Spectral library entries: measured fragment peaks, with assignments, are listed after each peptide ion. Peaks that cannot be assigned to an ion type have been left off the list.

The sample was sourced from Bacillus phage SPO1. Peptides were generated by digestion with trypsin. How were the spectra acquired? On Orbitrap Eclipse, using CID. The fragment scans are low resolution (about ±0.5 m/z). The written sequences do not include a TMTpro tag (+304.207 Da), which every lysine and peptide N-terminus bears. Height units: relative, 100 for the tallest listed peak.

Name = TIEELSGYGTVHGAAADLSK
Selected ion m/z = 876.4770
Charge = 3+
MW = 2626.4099
peak	mass	intensity	label
1	451.12	37	y1
2	538.16	48	y2
3	539.16	12	y2 M+1
4	587.14	32	y9++
5	648.19	13	b3
6	651.18	62	y3
7	652.16	21	y3 M+1
8	669.32	14	b10-H2O++
9	715.92	19	y12++
10	766.17	43	y4
11	767.18	25	y4 M+1
12	777.12	31	b4
13	787.26	12	b12-H2O++
14	796.52	100	b12++
15	825.05	83	b13++
16	837.21	51	y5
17	838.25	32	y5 M+1
18	860.62	89	b14++
19	890.25	17	b5
20	896.10	76	b15++
21	908.19	47	y6
22	909.36	25	y6 M+1
23	926.14	18	y16++
24	931.64	59	b16++
25	979.27	28	y7
26	988.90	73	b17++
27	1036.24	71	y8
28	1045.69	64	b18++
29	1089.27	30	b19++
30	1111.93	15	y19++
31	1173.31	29	y9
32	1197.41	19	b8
END
Conf.: almost certain, 99%

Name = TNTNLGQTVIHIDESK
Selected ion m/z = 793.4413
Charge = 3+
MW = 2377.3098
peak	mass	intensity	label
1	451.14	35	y1
2	452.24	11	y1 M+1
3	538.21	25	y2
4	558.76	69	b8-H2O++
5	567.87	9	b8++
6	573.08	9	y7++
7	608.21	29	b9-H2O++
8	667.14	18	y3
9	728.35	16	y10-H2O++
10	735.14	17	b4
11	742.49	100	b11++
12	782.14	30	y4
13	856.14	19	b13++
14	895.26	52	y5
15	905.24	9	b6
16	920.75	26	b14++ or y14-H2O++
17	1032.22	27	y6
18	1145.28	10	y7
19	1233.32	15	b9
20	1346.42	28	b10
21	1347.32	13	b10 M+1
END
Conf.: almost certain, 99%